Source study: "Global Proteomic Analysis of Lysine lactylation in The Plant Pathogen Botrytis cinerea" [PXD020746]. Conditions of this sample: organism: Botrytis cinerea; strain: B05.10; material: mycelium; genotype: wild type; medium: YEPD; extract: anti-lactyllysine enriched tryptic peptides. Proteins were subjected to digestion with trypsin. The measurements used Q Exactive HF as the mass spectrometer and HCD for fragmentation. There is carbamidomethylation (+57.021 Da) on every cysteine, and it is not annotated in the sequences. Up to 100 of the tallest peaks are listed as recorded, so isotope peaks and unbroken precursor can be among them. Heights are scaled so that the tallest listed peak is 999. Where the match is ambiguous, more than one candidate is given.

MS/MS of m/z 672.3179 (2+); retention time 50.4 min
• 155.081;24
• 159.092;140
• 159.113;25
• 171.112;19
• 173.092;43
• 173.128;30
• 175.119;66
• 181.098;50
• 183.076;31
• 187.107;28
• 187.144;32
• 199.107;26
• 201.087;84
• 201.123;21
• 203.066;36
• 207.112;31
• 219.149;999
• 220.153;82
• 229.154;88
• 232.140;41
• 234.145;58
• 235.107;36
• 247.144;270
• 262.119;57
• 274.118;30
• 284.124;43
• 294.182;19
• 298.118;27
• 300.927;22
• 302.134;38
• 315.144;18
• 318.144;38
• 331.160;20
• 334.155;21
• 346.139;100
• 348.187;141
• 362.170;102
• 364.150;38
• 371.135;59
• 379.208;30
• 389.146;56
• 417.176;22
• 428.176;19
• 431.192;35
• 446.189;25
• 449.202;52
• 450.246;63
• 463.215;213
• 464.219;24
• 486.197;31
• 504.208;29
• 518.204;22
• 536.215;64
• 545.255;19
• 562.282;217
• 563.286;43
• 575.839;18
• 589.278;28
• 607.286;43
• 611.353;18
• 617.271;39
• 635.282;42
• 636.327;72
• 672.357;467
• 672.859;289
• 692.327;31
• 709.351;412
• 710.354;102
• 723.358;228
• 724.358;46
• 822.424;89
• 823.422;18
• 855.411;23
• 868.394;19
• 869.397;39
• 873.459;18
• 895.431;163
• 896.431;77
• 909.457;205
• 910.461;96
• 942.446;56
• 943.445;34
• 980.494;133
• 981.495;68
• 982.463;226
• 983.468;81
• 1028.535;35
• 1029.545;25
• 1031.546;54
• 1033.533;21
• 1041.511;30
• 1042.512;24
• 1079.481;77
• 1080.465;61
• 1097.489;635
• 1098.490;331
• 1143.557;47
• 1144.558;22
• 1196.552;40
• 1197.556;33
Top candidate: FVDSWFVDNSK
Confidence in the match: high, 99%
Modifications: none; Calculated monoisotopic mass: 1342.6194 Da; Precursor mass error: +1.4 ppm; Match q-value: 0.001; Stretches of unproven order: S10-K11
Assigned peaks: 234.145: y2; 348.187: y3; 463.215: y4; 562.282: y5; 709.351: y6; 895.431: y7; 982.463: y8; 1097.489: y9; 1196.552: y10; 247.144: b2; 362.170: b3; 449.202: b4; 635.282: b5; 331.160: y3-NH3; 446.189: y4-NH3; 545.255: y5-NH3; 692.327: y6-NH3; 1079.481: y9-H2O; 1080.465: y9-NH3; 431.192: b4-H2O; 617.271: b5-H2O; 219.149: a2; 607.286: a5; 203.066: int DS; 274.118: int SW; 284.124: int VDS-H2O; 302.134: int VDS; 334.155: int WF; 371.135: int DSW-H2O; 389.146: int DSW; 536.215: int DSWF; 159.092: immonium W; 220.153: a2 isotope; 464.219: y4 isotope; 563.286: y5 isotope; 710.354: y6 isotope; 896.431: y7 isotope; 983.468: y8 isotope; 1098.490: y9 isotope; 1197.556: y10 isotope